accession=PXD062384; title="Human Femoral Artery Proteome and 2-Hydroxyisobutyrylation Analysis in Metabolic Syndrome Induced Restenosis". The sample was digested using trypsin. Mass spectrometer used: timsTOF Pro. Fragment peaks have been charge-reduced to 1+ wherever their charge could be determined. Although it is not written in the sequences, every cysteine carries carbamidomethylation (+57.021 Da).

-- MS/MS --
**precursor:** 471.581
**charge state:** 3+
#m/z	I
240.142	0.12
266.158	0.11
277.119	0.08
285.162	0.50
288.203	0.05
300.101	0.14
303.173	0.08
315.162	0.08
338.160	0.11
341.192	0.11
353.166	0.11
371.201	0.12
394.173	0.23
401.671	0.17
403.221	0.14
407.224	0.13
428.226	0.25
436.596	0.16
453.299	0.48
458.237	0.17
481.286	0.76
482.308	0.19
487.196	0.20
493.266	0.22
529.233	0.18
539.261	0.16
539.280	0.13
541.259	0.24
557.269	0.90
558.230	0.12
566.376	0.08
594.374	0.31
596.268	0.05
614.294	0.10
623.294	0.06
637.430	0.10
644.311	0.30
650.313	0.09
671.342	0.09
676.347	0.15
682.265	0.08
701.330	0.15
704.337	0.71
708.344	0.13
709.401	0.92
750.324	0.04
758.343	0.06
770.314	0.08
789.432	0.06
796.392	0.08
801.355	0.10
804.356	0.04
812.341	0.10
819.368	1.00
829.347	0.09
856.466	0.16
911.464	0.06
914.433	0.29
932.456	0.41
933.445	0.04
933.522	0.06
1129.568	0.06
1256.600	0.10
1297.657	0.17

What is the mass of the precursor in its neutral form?
Subtract 1.00728 from the m/z and multiply the result by 3: 1411.721 Da.

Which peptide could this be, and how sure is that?
RQPVLDFESGHK
Chance of being right: 99%

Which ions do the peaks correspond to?
277.12  FE internal
285.16  b2
341.19  y3
401.67  y7-NH3++
428.23  y4
481.29  b4
493.27  b8++
539.26  y5-H2O
557.27  y5
566.38  a5
594.37  b5
704.34  y6
709.40  b6
801.36  y7-H2O
819.37  y7
856.47  b7
914.43  y8-H2O
932.46  y8
1129.57  b10

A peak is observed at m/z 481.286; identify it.
At m/z 481.286: b4, corresponding to the first 4 residues (RQPV), charge 1+.

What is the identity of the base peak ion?
The peak at m/z 819.368 comes from y7, that is, the last 7 residues (DFESGHK), charge 1+.

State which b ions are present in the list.
b2, b4, b5, b6, b7, b8 and b10.

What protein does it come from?
DDB1- and CUL4-associated factor 8 (DCAF8, Q5TAQ9), residues 225 to 236.